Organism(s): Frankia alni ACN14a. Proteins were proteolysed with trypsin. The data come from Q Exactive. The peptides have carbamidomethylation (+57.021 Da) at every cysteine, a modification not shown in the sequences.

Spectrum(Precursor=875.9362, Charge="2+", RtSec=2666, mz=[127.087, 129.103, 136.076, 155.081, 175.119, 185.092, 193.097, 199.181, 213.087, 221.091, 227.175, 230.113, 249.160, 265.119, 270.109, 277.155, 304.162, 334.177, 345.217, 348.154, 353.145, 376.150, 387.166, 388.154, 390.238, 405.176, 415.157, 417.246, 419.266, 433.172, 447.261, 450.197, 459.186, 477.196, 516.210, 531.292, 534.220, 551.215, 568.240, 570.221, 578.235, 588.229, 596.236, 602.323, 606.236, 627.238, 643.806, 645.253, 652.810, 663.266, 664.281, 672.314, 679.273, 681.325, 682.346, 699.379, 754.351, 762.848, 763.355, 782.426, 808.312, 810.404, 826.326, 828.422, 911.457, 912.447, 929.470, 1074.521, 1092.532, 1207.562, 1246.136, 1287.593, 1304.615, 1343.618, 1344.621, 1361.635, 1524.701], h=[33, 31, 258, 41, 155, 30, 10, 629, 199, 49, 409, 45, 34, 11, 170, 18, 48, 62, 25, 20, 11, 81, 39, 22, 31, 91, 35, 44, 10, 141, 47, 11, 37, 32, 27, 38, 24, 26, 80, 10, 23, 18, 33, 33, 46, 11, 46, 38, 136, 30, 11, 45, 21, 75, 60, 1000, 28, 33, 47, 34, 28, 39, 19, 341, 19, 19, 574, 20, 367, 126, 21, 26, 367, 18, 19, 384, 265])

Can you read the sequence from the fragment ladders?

The precursor at m/z 875.9362, charge 2+, has a neutral mass of 1749.858 Da.

y series, reading in from the C-terminus, initial value water plus a proton (19.018):
y1 175.119: +156.101 = R
y2 304.162: +129.043 = E
y3 417.246: +113.084 = L/I
y4 531.292: +114.046 = N
y5 602.323: +71.031 = A
y6 699.379: +97.056 = P
y7 828.422: +129.043 = E
y8 929.470: +101.048 = T
y9 1092.532: +163.062 = Y
y10 1207.562: +115.030 = D
y11 1304.615: +97.053 = P
y12 1361.635: +57.020 = G
y13 1524.701: +163.066 = Y
From the final y ion to the full peptide (MH+): 226.16 = maybe L/I + L/I

The b series is read from the N-terminus and starts from a proton (1.007):
b2 227.175: +226.168 = maybe L/I + L/I
b3 390.238: +163.063 = Y
b4 447.261: +57.023 = G

Partial sequence: [226.168]YGPDYTEPANLER. Read L as L or I.

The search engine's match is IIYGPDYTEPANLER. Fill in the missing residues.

226.168 Da is II, whose residues add up to 226.168.
Its calculated mass is 1749.857 Da, and the precursor gives 1749.858.

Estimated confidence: 99%
Peak assignments:
int. GP-CO	127.09
immonium Y	136.08
int. GP	155.08
y1	175.12
int. PD-CO	185.09
int. YG-CO	193.10
a2	199.18
int. PD	213.09
int. YG	221.09
b2	227.18
int. IY-CO	249.16
int. YT	265.12
int. GPD	270.11
int. IY	277.16
y2	304.16
int. IYG	334.18
int. PDY	376.15
b3	390.24
y3	417.25
a4	419.27
int. YGPD	433.17
b4	447.26
int. PDYT	477.20
y4	531.29
y5	602.32
y11-H2O(2+)	643.81
y11(2+)	652.81
y12-H2O(2+)	672.31
y12(2+)	681.33
y6-NH3	682.35
y6	699.38
y13(2+)	762.85
y13(2+)+i	763.36
y7-H2O	810.40
y7	828.42
y8-H2O	911.46
y8-NH3	912.45
y8	929.47
y9-H2O	1074.52
y9	1092.53
y10	1207.56
y11-NH3	1287.59
y11	1304.62
y12-H2O	1343.62
y12-H2O+i	1344.62
y12	1361.64
y13	1524.70